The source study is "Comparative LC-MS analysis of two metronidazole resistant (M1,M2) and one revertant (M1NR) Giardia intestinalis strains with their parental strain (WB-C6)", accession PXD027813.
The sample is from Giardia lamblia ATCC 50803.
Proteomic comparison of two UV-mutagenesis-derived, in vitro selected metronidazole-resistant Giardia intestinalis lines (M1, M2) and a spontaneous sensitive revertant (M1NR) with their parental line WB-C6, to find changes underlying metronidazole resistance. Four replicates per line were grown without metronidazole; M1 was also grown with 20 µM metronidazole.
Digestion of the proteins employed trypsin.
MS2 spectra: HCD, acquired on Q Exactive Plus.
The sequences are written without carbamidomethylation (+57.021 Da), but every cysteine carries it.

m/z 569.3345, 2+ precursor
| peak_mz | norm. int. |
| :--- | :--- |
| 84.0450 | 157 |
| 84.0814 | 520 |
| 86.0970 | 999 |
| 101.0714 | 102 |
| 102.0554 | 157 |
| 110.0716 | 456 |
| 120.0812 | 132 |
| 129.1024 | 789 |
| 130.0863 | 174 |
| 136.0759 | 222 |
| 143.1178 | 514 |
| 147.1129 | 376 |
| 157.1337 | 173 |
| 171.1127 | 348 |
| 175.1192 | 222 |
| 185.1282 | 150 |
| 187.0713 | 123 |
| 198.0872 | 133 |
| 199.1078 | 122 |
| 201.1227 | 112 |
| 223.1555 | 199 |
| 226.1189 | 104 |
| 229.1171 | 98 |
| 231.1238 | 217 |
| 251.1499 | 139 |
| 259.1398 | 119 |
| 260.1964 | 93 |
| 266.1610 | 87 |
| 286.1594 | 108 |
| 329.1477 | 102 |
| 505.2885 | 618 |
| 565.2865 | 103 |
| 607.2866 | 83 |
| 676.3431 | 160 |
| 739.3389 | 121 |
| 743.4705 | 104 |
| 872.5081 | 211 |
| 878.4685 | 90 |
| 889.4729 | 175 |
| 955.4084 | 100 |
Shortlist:
#1 KHELEVAALK: 0.99
PTMs: none
Explained intensity: 54%
Measured neutral mass: 1136.654 Da
Assignments:
84.05  Imm-E-H2O
84.08  Imm-K-NH3
86.10  Imm-L/I
102.06  Imm-E
110.07  Imm-H
129.10  y(1)-H2O
130.09  y(1)-NH3
147.11  y(1)
260.20  y(2)
266.16  b(2)
505.29  y(9) 2+
743.47  y(7)
872.51  y(8)
878.47  b(8)